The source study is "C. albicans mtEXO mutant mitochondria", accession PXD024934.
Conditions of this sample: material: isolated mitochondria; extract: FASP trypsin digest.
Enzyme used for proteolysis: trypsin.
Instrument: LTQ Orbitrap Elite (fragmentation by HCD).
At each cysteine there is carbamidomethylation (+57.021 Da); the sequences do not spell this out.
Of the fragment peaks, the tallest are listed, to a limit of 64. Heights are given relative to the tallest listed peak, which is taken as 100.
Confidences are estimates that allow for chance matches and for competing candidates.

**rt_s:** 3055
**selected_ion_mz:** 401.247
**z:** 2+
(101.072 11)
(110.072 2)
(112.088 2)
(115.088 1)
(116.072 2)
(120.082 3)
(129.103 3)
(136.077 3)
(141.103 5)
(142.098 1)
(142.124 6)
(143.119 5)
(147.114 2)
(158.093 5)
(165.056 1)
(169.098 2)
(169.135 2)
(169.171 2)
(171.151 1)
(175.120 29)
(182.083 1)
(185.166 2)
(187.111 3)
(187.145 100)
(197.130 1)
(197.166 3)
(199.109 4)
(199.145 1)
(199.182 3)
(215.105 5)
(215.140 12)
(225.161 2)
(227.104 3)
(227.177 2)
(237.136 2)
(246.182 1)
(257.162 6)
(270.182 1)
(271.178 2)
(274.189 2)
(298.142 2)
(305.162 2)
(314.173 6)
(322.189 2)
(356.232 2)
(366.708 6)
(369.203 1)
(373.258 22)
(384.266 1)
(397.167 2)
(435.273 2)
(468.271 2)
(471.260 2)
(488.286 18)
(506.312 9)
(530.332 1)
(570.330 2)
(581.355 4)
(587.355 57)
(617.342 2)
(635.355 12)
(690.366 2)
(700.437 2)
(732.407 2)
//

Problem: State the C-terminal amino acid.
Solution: R (arginine).

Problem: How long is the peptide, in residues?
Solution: It contains 7 residues.

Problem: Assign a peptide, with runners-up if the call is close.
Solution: TIVDVVR, 0.99

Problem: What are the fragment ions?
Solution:
| m/z | ion |
|---|---|
| 175.120 | y1 |
| 274.189 | y2 |
| 373.258 | y3 |
| 488.286 | y4 |
| 587.355 | y5 |
| 700.437 | y6 |
| 215.140 | b2 |
| 158.093 | y1-NH3 |
| 257.162 | y2-NH3 |
| 356.232 | y3-NH3 |
| 471.260 | y4-NH3 |
| 570.330 | y5-NH3 |
| 197.130 | b2-H2O |
| 187.145 | a2 |
| 171.151 | int(VV-CO) |
| 199.145 | int(VV) |
| 215.105 | int(VD) |
| 314.173 | int(VDV) |
| 112.088 | R-NH3 immonium |

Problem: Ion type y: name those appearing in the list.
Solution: y1, y2, y3, y4, y5 and y6.

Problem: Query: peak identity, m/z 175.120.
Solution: m/z 175.120 is y1: the last residue (R), charge 1+.

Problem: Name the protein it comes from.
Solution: Mrs7p (MRS7, A0A1D8PCG9), residues 157 to 163.